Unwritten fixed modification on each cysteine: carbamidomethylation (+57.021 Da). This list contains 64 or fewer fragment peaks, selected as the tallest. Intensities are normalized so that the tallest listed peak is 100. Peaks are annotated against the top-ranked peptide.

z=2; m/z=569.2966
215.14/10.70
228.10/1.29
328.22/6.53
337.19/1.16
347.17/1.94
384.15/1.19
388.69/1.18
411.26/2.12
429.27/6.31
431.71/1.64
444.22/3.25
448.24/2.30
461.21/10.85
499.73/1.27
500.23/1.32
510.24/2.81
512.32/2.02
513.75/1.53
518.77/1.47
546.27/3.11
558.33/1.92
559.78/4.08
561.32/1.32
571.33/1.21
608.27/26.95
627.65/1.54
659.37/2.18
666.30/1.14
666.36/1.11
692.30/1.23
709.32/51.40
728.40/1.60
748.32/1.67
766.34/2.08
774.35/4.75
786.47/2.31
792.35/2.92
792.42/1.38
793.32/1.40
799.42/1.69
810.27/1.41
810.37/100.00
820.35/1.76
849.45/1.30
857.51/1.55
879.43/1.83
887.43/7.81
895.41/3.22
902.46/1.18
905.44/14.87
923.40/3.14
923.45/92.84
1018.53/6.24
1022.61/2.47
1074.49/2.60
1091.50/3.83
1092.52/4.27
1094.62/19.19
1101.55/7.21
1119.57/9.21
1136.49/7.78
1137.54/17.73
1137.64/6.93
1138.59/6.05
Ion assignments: y3 +GDR (347.17) | y4 +N (461.21) | y5 +F (608.27) | y6 +T (709.32) | y7 +T (810.37) | y8 +L (923.45) | y9^2 +I (518.77) | b2 +TI (215.14) | b3 +L (328.22) | b4 +T (429.27) | y6-NH3 (692.30) | y7-H2O (792.35) | y8-H2O (905.44) | y9-H2O (1018.53) | b4-H2O (411.26) | b6-H2O (659.37)
Peptide: TILTTFNGDR - firm
Formula: C49H80N14O17
Explained intensity: 67%
Bonds covered: 7 of 9
Protein: PpiC-type peptidyl-prolyl cis-trans isomerase (Amuc_0289, B2UMS5)
Taxon: Akkermansia muciniphila
Precursor neutral mass: 1136.579 Da
Order not fixed by the main ion series: G8-R10

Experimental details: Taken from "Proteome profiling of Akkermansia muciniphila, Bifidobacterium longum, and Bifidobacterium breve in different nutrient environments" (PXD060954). Sample from Akkermansia muciniphila ATCC BAA-835. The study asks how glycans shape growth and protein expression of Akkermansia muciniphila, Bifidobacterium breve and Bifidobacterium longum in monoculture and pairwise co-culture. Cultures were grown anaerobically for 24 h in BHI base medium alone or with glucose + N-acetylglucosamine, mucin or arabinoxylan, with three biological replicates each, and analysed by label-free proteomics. Conditions of this sample: strain: ATCC BAA-835; treatment: monoculture; medium: BHI base medium; material: cell pellet; time: 24 h. The peptides come from proteins digested with trypsin. Recorded on timsTOF Pro.